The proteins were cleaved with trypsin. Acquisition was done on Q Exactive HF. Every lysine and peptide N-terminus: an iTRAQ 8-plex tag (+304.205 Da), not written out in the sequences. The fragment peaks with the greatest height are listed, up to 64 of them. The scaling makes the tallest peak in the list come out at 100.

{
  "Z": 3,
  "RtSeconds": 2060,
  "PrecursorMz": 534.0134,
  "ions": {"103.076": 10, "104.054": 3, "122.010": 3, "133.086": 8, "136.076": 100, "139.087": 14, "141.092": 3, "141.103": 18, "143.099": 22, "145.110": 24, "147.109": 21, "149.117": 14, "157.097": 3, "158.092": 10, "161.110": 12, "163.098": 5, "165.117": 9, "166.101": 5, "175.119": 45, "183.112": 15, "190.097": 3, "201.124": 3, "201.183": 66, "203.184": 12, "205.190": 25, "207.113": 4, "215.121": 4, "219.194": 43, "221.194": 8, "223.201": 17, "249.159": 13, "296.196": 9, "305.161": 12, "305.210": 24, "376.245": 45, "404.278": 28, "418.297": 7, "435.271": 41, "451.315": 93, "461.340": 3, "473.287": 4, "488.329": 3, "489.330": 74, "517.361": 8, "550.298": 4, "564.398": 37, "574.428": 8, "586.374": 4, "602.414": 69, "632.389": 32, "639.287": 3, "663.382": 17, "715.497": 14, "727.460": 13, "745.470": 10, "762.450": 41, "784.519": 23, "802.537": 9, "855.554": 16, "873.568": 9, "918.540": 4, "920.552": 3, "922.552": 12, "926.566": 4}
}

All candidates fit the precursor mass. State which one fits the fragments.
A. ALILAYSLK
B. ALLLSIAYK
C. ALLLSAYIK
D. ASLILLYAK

ALLLSAYIK, option C. Count of matched b and y ions: 6 for A, 6 for B, 8 for C and 3 for D.

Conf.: almost certain, 99%
Assignments:
| m/z | ion |
|---|---|
| 451.315 | y1 |
| 564.398 | y2 |
| 727.460 | y3 |
| 376.245 | b1 |
| 489.330 | b2 |
| 602.414 | b3 |
| 715.497 | b4 |
| 873.568 | b6 |
| 784.519 | b5-H2O |
| 855.554 | b6-H2O |
| 461.340 | a2 |
| 183.112 | LS-H2O internal |
| 201.124 | LS internal |
| 136.076 | imm Y |
| 305.210 | cleaved tag |